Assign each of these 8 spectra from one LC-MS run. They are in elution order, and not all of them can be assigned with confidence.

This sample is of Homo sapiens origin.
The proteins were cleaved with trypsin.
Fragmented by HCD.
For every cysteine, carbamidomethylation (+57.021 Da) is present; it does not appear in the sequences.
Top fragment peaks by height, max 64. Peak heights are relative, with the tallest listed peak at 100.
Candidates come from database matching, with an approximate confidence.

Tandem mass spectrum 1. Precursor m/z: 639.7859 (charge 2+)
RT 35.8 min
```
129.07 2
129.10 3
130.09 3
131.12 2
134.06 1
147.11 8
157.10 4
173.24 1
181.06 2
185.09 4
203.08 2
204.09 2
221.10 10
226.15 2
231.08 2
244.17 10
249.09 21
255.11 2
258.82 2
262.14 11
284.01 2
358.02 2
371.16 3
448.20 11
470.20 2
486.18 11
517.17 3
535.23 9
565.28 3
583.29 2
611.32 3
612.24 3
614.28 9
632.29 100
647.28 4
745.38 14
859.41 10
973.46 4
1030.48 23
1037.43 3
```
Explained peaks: 147.11: y1 | 262.14: y2 | 448.20: y4 | 535.23: y5 | 632.29: y6 | 745.38: y7 | 859.41: y8 | 973.46: y9 | 1030.48: y10 | 249.09: b2 | 647.28: b6 | 129.10: y1-H2O | 130.09: y1-NH3 | 614.28: y6-H2O | 185.09: b2-CH4SO | 231.08: b2-H2O | 470.20: b5-CH4SO | 517.17: b5-NH3 | 221.10: a2 | 371.16: PSGE internal | 486.18: PSGED internal
Proposed peptide: M(+15.99)TGNNLPSGEDK
Assignment confidence: 0.99
Lower-ranked matches: none

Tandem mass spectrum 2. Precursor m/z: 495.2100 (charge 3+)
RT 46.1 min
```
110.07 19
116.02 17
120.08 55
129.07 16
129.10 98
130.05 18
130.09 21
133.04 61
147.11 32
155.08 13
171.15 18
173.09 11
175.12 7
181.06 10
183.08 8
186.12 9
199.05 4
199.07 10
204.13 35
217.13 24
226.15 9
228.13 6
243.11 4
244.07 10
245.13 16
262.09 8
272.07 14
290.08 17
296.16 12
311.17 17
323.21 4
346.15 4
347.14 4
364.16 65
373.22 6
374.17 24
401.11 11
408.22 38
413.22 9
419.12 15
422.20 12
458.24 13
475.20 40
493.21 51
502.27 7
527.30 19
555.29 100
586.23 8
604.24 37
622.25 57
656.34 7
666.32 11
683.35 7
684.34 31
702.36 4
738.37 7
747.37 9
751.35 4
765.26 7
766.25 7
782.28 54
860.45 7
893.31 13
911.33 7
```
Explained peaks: 147.11: y1 | 204.13: y2 | 364.16: y3 | 493.21: y4 | 622.25: y5 | 782.28: y6 | 911.33: y7 | 129.10: y1-H2O | 130.09: y1-NH3 | 186.12: y2-H2O | 346.15: y3-H2O | 347.14: y3-NH3 | 475.20: y4-H2O | 604.24: y5-H2O | 765.26: y6-NH3 | 893.31: y7-H2O | 183.08: b2-H2O | 311.17: b3-H2O | 408.22: b4-H2O | 555.29: b5-H2O | 684.34: b6-H2O | 173.09: a2 | 217.13: PF-CO internal | 226.15: KP internal | 245.13: PF internal | 262.09: EC-CO internal | 272.07: EC-H2O internal | 290.08: EC internal | 373.22: KPF internal | 374.17: PFE internal | 401.11: ECE-H2O internal | 419.12: ECE internal | 502.27: KPFE internal | 120.08: imm. F | 133.04: imm. C(cam)
Proposed peptide: EAKPFECEECGK
Assignment confidence: 0.99
Lower-ranked matches: none

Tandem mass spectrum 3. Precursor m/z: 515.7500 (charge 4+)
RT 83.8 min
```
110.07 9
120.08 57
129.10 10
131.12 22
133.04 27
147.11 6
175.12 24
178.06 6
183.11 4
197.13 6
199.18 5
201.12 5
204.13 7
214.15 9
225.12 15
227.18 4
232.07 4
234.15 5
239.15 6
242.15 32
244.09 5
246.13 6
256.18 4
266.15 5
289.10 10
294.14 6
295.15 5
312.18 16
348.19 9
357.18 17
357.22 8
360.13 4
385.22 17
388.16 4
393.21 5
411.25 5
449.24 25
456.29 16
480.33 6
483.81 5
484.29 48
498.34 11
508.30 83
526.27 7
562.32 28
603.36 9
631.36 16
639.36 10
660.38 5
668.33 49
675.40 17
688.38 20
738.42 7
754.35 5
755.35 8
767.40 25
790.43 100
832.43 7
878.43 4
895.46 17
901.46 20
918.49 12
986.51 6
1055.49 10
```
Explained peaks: 175.12: y1 | 312.18: y2 | 411.25: y3 | 508.30: y4 | 668.33: y5 | 767.40: y6 | 895.46: y7 | 1055.49: y8 | 256.18: b2 | 385.22: b3 | 484.29: b4 | 631.36: b5 | 688.38: b6 | 832.43: b8 | 295.15: y2-NH3 | 878.43: y7-NH3 | 239.15: b2-NH3 | 120.08: b2-NH3++ | 986.51: b10-H2O | 357.22: a3 | 456.29: a4 | 603.36: a5 | 660.38: a6 | 197.13: PV internal | 232.07: AC internal | 289.10: CQ internal | 360.13: ACQ internal | 388.16: CQV internal | 110.07: imm. H | 133.04: imm. C(cam)
Proposed peptide: VREVFGSGTACQVCPVHR at M+1
Assignment confidence: 0.80
Lower-ranked matches: VREVFGSGTACQ(+0.98)VCPVHR, probability 0.10

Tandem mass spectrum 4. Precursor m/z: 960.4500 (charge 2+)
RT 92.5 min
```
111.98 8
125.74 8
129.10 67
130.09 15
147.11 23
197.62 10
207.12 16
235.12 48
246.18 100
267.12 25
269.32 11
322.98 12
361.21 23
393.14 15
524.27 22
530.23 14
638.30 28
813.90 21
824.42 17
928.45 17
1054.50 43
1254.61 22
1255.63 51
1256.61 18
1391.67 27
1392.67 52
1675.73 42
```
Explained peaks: 147.11: y1 | 246.18: y2 | 361.21: y3 | 524.27: y4 | 824.42: y7 | 1054.50: y9 | 1254.61: y11 | 1391.67: y12 | 129.10: y1-H2O | 130.09: y1-NH3 | 267.12: a2 | 928.45: parent-CH4SO++ | 207.12: PH-CO internal | 235.12: PH internal | 393.14: NYD internal
Proposed peptide: M(+15.99)FPHHSITESVNYDVK
Assignment confidence: 0.99
Lower-ranked matches: none

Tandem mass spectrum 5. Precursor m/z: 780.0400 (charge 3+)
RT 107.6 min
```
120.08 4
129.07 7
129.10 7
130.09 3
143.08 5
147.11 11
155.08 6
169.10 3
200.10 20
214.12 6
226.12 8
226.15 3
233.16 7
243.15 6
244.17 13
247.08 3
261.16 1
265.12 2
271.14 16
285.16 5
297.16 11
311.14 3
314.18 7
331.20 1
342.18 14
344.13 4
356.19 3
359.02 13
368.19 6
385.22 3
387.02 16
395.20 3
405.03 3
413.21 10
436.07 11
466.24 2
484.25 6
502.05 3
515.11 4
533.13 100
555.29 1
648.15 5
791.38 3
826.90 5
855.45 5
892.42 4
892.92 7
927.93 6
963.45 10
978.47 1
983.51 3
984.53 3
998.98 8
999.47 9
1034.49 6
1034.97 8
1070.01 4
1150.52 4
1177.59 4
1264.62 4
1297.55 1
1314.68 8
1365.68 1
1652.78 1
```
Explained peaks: 147.11: y1 | 855.45: y7 | 983.51: y8 | 1177.59: y10 | 1264.62: y11 | 791.38: y14++ | 1652.78: y15 | 826.90: y15++ | 892.42: y16++ | 927.93: y17++ | 963.45: y18++ | 1034.49: y20++ | 1070.01: y21++ | 129.07: b2 | 200.10: b3 | 271.14: b4 | 342.18: b5 | 413.21: b6 | 484.25: b7 | 555.29: b8 | 129.10: y1-H2O | 130.09: y1-NH3 | 395.20: b6-H2O | 466.24: b7-H2O | 243.15: a4 | 314.18: a5 | 385.22: a6 | 214.12: AAA internal | 285.16: AAAA internal | 120.08: imm. F | 892.92: y16++ 13C
Proposed peptide: GAAAAAAAMASETSGHQGYQGFRK
Assignment confidence: 0.99
Lower-ranked matches: none

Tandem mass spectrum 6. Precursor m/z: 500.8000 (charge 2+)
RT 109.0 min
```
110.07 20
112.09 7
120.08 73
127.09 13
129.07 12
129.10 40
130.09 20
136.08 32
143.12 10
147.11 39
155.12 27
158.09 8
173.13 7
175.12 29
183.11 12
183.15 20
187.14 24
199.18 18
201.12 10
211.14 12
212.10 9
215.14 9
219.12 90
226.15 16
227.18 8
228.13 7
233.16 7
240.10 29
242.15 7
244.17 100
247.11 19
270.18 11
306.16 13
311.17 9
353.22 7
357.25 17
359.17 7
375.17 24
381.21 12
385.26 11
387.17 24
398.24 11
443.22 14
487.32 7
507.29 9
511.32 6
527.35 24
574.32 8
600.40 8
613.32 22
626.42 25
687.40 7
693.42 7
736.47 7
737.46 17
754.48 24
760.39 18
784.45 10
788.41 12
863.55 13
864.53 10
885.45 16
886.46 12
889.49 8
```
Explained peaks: 147.11: y1 | 244.17: y2 | 357.25: y3 | 527.35: y5 | 626.42: y6 | 754.48: y7 | 247.11: b2 | 375.17: b3 | 129.10: y1-H2O | 130.09: y1-NH3 | 226.15: y2-H2O | 737.46: y7-NH3 | 183.11: b2-CH4SO | 311.17: b3-CH4SO | 693.42: b7-CH4SO | 219.12: a2 | 270.18: VGL internal | 398.24: QVGL internal
Proposed peptide: M(+15.99)VQVGLLPK
Assignment confidence: 0.90
Lower-ranked matches: none

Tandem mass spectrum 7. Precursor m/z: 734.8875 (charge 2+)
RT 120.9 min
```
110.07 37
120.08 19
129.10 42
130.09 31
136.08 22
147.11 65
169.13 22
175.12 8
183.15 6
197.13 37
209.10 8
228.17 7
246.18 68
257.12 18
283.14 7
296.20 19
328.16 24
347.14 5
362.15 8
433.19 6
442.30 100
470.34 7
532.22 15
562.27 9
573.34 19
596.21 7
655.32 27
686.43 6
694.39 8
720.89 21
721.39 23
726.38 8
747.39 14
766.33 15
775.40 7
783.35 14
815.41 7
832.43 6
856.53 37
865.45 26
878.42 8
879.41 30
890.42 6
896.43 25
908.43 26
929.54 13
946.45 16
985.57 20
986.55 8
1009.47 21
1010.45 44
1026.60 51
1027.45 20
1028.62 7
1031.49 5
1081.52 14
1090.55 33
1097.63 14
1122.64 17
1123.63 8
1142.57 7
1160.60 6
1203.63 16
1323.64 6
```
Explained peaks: 147.11: y1 | 246.18: y2 | 442.30: y4 | 573.34: y5 | 686.43: y6 | 856.53: y8 | 985.57: y9 | 1122.64: y10 | 347.14: b3 | 783.35: b7 | 896.43: b8 | 129.10: y1-H2O | 130.09: y1-NH3 | 228.17: y2-H2O | 283.14: b3-CH4SO | 596.21: b5-NH3 | 766.33: b7-NH3 | 878.42: b8-H2O | 879.41: b8-NH3 | 1010.45: b9-NH3 | 726.38: parent-NH3++ | 169.13: PV-CO internal | 197.13: PV internal | 296.20: PVV internal | 110.07: imm. H
Proposed peptide: QAM(+15.99)HEGLLMPVVK
Assignment confidence: 0.99
Lower-ranked matches: none

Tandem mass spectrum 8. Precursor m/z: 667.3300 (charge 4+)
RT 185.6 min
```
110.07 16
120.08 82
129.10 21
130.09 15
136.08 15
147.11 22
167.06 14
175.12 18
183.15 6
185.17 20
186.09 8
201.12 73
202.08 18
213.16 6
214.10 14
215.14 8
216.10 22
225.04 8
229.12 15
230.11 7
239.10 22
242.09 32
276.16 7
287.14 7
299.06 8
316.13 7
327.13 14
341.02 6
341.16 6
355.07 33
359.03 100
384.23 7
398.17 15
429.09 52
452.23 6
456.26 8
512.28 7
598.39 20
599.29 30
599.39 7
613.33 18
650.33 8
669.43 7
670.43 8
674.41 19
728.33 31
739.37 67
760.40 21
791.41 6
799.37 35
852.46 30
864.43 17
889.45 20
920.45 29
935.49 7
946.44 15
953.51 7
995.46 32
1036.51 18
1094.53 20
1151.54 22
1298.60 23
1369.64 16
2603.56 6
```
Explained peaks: 147.11: y1 | 276.16: y2 | 512.28: y4 | 613.33: y5 | 760.40: y6 | 889.45: y7 | 1036.51: y8 | 1151.54: y9 | 1298.60: y10 | 1369.64: y11 | 229.12: b2 | 456.26: b4 | 739.37: b7 | 852.46: b8 | 953.51: b9 | 129.10: y1-H2O | 130.09: y1-NH3 | 935.49: b9-H2O | 201.12: a2 | 287.14: SQA internal | 110.07: imm. H | 120.08: imm. F
Proposed peptide: DLARPGEITQSQAFDFEFTHVEK at M+1
Assignment confidence: 0.90
Lower-ranked matches: none